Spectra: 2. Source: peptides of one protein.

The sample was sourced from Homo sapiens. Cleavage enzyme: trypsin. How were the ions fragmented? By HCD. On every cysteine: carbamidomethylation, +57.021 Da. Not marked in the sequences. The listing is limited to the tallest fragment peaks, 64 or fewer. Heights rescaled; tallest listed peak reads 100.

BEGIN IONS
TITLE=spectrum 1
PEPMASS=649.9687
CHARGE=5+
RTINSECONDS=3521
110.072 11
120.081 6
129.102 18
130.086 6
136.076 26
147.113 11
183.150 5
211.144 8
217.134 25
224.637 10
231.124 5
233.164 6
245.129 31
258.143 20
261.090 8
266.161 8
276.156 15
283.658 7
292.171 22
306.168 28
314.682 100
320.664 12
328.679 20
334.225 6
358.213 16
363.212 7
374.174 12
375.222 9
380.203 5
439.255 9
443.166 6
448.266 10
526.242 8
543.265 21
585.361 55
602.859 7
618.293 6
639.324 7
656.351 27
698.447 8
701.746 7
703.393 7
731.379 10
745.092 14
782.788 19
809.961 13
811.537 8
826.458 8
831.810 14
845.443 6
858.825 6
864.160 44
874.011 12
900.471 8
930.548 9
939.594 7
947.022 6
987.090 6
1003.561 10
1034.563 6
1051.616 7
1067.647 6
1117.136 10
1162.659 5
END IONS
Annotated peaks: immonium H (110.072), immonium F (120.081), y1-H2O+ (129.102), y1-NH3+ (130.086), immonium Y (136.076), y1+ (147.113), internal-LP-CO (183.150), internal-LP (211.144), internal-PF-CO (217.134), internal-PF (245.129), y2-H2O+ (258.143), internal-ME (261.090), b2+ (266.161), y2+ (276.156), b5++ (328.679), internal-LPF (358.213), internal-IME (374.174), y3+ (375.222), b3+ (380.203), internal-PLVE (439.255), b4-NH3+ (526.242), b4+ (543.265), y5+ (585.361), y10++ (602.859), internal-PFIME (618.293), b5-NH3+ (639.324), b5+ (656.351), y6+ (698.447), internal-PFIMEL (731.379), y19+++ (745.092), y20+++ (782.788), y14++ (809.961), y7+ (811.537), y21+++ (831.810), y22+++ (864.160), y15++ (874.011), b7+ (900.471), y16++ (930.548), y8+ (939.594), y17++ (987.090), y18++ (1051.616), y9+ (1067.647), y19++ (1117.136)
Putative peptide: KHNYLPFIMELLKTLAEHQQLIPLVEK
Estimated confidence: 0.99

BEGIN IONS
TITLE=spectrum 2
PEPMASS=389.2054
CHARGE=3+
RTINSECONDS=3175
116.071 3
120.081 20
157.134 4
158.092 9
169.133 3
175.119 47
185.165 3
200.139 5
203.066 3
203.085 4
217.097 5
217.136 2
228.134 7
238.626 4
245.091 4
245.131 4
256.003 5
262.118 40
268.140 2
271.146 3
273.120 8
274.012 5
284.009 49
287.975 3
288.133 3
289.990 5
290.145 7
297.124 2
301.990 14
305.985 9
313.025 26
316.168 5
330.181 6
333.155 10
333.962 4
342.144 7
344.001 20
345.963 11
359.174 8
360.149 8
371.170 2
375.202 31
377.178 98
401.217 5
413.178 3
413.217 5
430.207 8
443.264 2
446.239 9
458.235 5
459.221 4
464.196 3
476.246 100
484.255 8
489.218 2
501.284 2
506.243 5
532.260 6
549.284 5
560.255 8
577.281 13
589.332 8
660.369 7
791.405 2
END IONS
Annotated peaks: immonium F (120.081), y1-NH3+ (158.092), y1+ (175.119), internal-NL-CO (200.139), internal-SD (203.066), internal-MA (203.085), internal-LM-CO (217.136), internal-NL (228.134), y4++ (238.626), b2-NH3+ (245.091), internal-LM (245.131), b2+ (262.118), y2-NH3+ (273.120), y2+ (290.145), internal-LMA (316.168), internal-NLM (359.174), y3-NH3+ (360.149), b3+ (375.202), y3+ (377.178), y4-H2O+ (458.235), y4-NH3+ (459.221), y4+ (476.246), b4-NH3+ (489.218), b4+ (506.243), a5+ (549.284), b5-NH3+ (560.255), b5+ (577.281), y5+ (589.332), y6+ (660.369), y7+ (791.405)
Putative peptide: FNLMAIVSDR
Estimated confidence: 0.99

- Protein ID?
  Ubiquitin carboxyl-terminal hydrolase isozyme L5 (UCHL5, Q9Y5K5).

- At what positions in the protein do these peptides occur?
  FNLMAIVSDR (218-227), KHNYLPFIMELLKTLAEHQQLIPLVEK (289-315).

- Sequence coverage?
  Coverage by residue: 37 of 329 (11%).